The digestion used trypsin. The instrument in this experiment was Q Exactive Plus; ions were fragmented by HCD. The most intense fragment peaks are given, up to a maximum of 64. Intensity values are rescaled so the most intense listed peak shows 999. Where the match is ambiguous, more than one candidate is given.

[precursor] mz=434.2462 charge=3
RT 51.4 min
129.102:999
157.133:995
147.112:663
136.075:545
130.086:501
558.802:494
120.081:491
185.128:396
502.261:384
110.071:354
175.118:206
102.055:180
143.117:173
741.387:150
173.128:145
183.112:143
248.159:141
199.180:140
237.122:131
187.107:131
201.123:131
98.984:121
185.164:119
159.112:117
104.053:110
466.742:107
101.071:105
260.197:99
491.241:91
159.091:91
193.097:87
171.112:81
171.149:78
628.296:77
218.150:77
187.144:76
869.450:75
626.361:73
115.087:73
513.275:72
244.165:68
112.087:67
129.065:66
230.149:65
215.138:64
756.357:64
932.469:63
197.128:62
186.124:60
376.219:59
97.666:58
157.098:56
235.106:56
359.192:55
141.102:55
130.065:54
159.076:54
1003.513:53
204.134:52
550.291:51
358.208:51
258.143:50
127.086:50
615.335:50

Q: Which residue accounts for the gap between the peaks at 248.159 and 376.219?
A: The spacing comes out at 128.060. That corresponds to glutamine (Q), residue mass 128.059.

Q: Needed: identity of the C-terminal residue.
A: K = lysine.

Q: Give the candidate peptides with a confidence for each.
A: ALLAGLRDDQTK [very strong, 99%]

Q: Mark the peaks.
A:
m/z 147.11: y1
m/z 248.16: y2
m/z 376.22: y3
m/z 491.24: y4
m/z 932.47: y8
m/z 466.74: y8++
m/z 1003.51: y9
m/z 502.26: y9++
m/z 558.80: y10++
m/z 185.13: b2
m/z 129.10: y1-H2O
m/z 130.09: y1-NH3
m/z 230.15: y2-H2O
m/z 358.21: y3-H2O
m/z 359.19: y3-NH3
m/z 237.12: y4-H2O++
m/z 550.29: y10-NH3++
m/z 157.13: a2
m/z 129.07: internal AG
m/z 143.12: internal GL-CO
m/z 171.11: internal GL
m/z 101.07: imm(Q)
m/z 112.09: imm(R-NH3)

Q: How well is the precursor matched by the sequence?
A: Expected m/z 434.2455; deviation +1.6 ppm.

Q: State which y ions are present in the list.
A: y1, y2, y3, y4, y8, y9 and y10.